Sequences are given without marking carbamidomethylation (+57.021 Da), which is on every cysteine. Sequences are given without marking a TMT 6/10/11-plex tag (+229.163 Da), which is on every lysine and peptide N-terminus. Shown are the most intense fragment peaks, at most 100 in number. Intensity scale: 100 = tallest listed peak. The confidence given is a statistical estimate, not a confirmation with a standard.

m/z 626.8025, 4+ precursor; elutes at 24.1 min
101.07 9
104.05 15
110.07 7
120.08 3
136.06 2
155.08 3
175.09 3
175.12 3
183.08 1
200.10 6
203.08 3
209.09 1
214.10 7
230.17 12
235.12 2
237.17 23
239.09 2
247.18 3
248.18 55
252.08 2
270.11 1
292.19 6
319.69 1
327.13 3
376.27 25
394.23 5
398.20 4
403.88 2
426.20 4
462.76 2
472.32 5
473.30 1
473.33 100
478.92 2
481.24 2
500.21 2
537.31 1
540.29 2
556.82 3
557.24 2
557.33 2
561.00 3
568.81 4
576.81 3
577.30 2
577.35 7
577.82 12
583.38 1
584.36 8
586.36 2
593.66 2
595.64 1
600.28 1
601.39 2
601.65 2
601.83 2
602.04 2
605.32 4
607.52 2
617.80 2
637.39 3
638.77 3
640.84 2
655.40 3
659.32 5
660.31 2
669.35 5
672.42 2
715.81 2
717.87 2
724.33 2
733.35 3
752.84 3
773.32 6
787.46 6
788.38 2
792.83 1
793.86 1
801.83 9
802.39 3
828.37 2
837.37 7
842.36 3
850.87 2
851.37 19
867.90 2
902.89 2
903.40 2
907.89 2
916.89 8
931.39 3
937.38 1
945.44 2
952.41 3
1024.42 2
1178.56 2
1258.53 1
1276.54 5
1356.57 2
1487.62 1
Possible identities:
1. DGT[+79.9663]SSPTSPHPGN[+0.9840]GVMAQPK | probable, 90%
Molecular formula: C97[13C]8H169N26[15N]2O38PS
Bond coverage: 9 of 19
From protein: CD2-associated protein (cd2ap, F1R1N9)
Labelled peaks:
- 101.07: immonium Q
- 104.05: immonium M
- 110.07: immonium H
- 155.08: PG internal
- 175.09: MA-CO internal
- 200.10: AQ internal
- 203.08: MA internal
- 230.17: intact tag
- 235.12: PH internal
- 237.17: y2++
- 270.11: PGN[+0.9840] internal
- 327.13: PGN[+0.9840]G internal
- 376.27: y1
- 426.20: PGN[+0.9840]GV internal
- 473.33: y2
- 557.24: PGN[+0.9840]GVM internal
- 583.38: y3-H2O
- 584.36: y3-NH3
- 601.39: y3
- 638.77: b10++
- 655.40: y4-NH3
- 659.32: b5-H3PO4
- 672.42: y4
- 715.81: b12++
- 724.33: b13-H3PO4++
- 752.84: b14-H3PO4++
- 773.32: b13++
- 792.83: b14-H2O++
- 801.83: b14++
- 802.39: b15-H3PO4++
- 842.36: b15-H2O++
- 851.37: b15++
- 867.90: b16-H3PO4++
- 907.89: b16-H2O++
- 916.89: b16++
- 937.38: b7-H2O
- 952.41: b17++
- 1024.42: b8-H2O
- 1178.56: b10-H3PO4
- 1258.53: b10-H2O
- 1276.54: b10

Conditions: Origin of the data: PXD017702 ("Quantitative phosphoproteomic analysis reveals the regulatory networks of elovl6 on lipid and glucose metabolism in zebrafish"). The sample was prepared from Danio rerio. Liver lysis in 8 M urea, trypsin digestion, TMT labelling and pooling, high-pH reverse-phase fractionation into 6 fractions, IMAC phosphopeptide enrichment; nanoLC (EASY-nLC 1000) Q Exactive Plus DDA, HCD. Sample conditions: material: liver; extract: IMAC phosphopeptide enrichment; tmt mix: wild type and elovl6 knockout livers. Proteins were cut into peptides with trypsin. MS2 spectra: HCD, acquired on Q Exactive Plus.